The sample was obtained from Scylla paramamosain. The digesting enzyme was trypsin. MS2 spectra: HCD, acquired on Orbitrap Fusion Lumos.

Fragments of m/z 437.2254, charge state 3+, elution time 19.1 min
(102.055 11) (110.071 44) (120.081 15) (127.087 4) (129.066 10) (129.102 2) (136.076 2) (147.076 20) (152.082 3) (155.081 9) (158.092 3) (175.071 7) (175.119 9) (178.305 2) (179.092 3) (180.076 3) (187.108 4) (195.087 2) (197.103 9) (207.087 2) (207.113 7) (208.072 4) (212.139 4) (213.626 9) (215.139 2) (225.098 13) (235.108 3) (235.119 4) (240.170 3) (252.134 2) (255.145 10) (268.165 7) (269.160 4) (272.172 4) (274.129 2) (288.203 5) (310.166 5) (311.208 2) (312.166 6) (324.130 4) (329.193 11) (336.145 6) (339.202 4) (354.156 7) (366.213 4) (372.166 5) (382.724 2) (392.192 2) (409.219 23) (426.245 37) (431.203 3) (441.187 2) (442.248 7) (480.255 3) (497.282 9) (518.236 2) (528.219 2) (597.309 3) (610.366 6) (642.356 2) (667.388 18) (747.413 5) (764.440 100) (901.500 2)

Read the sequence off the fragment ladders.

Since the precursor at m/z 437.2254 has charge 3+, its neutral mass is 1308.654 Da.

y series, reading in from the C-terminus, initial value water plus a proton (19.018):
y1 175.119: +156.101 = R
y2 272.172: +97.053 = P
y3 329.193: +57.021 = G
y4 426.245: +97.052 = P
y5 497.282: +71.037 = A
y6 610.366: +113.084 = L/I
y7 667.388: +57.022 = G
y8 764.440: +97.052 = P
y9 901.500: +137.060 = H
The last y ion falls 408.16 short of MH+, which corresponds to a stretch that the mass alone does not identify

What the steps support is {408.16}HPGLAPGPR; they leave the rest open. L is written for L/I.

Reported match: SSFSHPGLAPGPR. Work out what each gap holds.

Gap 408.16 -> SSFS (408.164)
Whole peptide: calculated 1308.657 Da, measured 1308.654.

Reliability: 0.99
Ion assignments:
110.071,immonium H
120.081,immonium F
127.087,internal PG-CO
147.076,a2
155.081,internal PG
158.092,y1-NH3
175.071,b2
175.119,y1
197.103,internal SH-CO
207.087,internal SH-H2O
207.113,internal SF-CO
213.626,y4²⁺
225.098,internal SH
235.108,internal SF
235.119,internal HP
252.134,internal PGP
255.145,y2-NH3
268.165,internal PGL
272.172,y2
312.166,y3-NH3
329.193,y3
339.202,internal PGLA
354.156,internal FSH-H2O
372.166,internal FSH
382.724,y8²⁺
409.219,y4-NH3
426.245,y4
480.255,y5-NH3
497.282,y5
528.219,b5-H2O
610.366,y6
667.388,y7
747.413,y8-NH3
764.440,y8
901.500,y9